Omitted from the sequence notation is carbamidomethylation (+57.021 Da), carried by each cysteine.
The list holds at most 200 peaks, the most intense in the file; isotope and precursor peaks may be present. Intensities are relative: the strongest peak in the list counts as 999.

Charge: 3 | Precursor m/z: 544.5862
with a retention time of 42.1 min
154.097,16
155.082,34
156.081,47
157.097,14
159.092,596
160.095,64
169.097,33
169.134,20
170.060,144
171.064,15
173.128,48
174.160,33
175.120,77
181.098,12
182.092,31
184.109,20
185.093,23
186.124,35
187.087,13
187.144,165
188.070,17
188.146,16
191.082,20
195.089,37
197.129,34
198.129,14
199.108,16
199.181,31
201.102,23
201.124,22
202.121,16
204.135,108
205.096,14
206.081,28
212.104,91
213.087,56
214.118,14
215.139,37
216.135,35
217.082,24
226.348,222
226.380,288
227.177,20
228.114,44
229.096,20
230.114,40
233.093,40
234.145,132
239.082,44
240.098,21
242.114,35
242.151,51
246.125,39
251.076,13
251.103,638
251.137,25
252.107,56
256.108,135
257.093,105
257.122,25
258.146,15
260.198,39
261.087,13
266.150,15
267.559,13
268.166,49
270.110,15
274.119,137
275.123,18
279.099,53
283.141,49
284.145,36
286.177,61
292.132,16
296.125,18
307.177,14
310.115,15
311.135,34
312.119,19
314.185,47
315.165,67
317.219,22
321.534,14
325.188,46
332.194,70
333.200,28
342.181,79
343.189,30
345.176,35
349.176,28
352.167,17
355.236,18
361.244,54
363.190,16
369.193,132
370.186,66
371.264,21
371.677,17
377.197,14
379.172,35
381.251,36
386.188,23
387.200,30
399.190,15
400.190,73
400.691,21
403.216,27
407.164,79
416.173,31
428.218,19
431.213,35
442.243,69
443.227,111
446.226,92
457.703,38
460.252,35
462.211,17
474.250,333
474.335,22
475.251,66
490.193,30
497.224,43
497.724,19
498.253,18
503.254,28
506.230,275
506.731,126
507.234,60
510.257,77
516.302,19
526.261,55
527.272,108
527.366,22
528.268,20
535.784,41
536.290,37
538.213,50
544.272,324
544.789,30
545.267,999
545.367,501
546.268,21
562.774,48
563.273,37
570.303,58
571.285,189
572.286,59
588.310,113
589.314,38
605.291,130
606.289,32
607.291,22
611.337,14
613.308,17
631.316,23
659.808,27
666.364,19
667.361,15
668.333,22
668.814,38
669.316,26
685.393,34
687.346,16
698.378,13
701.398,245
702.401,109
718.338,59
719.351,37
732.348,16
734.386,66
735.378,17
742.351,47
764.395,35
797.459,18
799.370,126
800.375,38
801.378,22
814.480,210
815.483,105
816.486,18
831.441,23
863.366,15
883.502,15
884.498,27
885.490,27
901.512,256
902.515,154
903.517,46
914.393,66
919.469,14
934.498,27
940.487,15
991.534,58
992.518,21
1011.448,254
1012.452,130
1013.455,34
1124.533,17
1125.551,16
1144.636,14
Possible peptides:
1. DYQTLPDGHMPAMR [0.90]
PTMs: none
Theoretical neutral mass: 1630.7232 Da
Precursor mass error: +8.3 ppm
Intensity explained: 24%
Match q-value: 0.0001
Protein match: Actin-binding LIM protein 1 (ABLIM1, O14639)
Organism: Homo sapiens
Measured neutral mass: 1630.737 Da
Order not shown by the fragments: D1-Y2, Q3-T4, A12-M13
Labelled peaks:
mz,ion
175.120,y(1)
251.103,a(2)
252.107,a(2) M+1
261.087,b(2)-H2O
270.110,PDG internal
279.099,b(2)
310.115,DGH internal
371.677,y(6)++
377.197,y(3)
400.190,y(7)++
400.691,y(7)++ M+1
457.703,y(8)++
474.250,y(4)
475.251,y(4) M+1
490.193,b(4)-H2O
497.224,y(9)-H2O++
497.724,y(9)-H2O++ M+1
506.230,y(9)++
506.731,y(9)++ M+1
507.234,y(9)++ M+2
538.213,PDGHM internal
562.774,y(10)++
563.273,y(10)++ M+1
605.291,y(5)
606.289,y(5) M+1
607.291,y(5) M+2
668.814,y(12)-NH3++
669.316,y(12)-NH3++ M+1
718.338,b(6)
742.351,y(6)
799.370,y(7)
800.375,y(7) M+1
801.378,y(7) M+2
914.393,y(8)
1011.448,y(9)
1012.452,y(9) M+1
1013.455,y(9) M+2
1124.533,y(10)

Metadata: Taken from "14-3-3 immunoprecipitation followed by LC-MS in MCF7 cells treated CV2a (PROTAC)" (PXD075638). In terms of species, the sample is from Homo sapiens. Conditions of this sample: strain: MCF7; material: cells; extract: pan-14-3-3 immunoprecipitation. The peptides result from digestion with trypsin. MS instrument: Orbitrap Exploris 480 | fragmentation: HCD.